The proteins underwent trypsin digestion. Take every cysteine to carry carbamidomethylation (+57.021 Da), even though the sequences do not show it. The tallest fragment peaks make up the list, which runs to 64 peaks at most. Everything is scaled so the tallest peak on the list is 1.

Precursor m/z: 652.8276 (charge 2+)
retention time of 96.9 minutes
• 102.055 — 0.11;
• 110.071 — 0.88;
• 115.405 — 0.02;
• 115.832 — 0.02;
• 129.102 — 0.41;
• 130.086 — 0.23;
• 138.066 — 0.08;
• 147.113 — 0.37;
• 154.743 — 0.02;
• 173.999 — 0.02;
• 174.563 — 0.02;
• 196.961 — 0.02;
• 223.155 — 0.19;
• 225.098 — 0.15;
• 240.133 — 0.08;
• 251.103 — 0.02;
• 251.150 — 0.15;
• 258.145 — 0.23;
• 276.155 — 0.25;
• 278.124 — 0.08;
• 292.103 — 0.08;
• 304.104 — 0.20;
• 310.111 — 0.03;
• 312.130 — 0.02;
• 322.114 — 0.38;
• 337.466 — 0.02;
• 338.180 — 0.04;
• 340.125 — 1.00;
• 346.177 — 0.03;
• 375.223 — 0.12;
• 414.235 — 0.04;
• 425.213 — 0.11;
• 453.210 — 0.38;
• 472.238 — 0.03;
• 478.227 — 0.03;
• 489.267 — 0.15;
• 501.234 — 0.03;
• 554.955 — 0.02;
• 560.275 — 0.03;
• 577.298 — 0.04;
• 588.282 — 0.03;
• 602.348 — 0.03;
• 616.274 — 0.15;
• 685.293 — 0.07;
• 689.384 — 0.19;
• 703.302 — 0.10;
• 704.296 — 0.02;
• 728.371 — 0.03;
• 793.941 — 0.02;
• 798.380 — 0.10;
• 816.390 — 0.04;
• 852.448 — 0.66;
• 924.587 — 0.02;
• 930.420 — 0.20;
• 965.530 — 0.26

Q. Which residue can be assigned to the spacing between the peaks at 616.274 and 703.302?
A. The gap equals 87.028 and corresponds to serine (S), which has a residue mass of 87.032.

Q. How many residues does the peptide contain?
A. 11 residues in total.

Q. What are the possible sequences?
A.
1) DSHIYSINVEK, probability 99%

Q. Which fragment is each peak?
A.
* 102.055 = Imm-E
* 110.071 = Imm-H
* 129.102 = y1-H2O
* 130.086 = y1-NH3
* 147.113 = y1
* 223.155 = HI-CO internal
* 225.098 = SH internal
* 251.103 = YS internal
* 251.150 = HI internal
* 258.145 = y2-H2O
* 276.155 = y2
* 312.130 = a3
* 322.114 = b3-H2O
* 338.180 = SHI internal
* 340.125 = b3
* 375.223 = y3
* 414.235 = SINV internal
* 425.213 = a4
* 453.210 = b4
* 472.238 = y4-NH3
* 478.227 = YSIN internal
* 489.267 = y4
* 602.348 = y5
* 616.274 = b5
* 685.293 = b6-H2O
* 689.384 = y6
* 703.302 = b6
* 798.380 = b7-H2O
* 816.390 = b7
* 852.448 = y7
* 965.530 = y8

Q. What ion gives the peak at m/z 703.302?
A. m/z 703.302 corresponds to b6, i.e. the first 6 residues (DSHIYS), charge 1+.

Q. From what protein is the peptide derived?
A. Large ribosomal subunit protein uL15 (rplO, P56040, Helicobacter pylori), residues 70 to 80.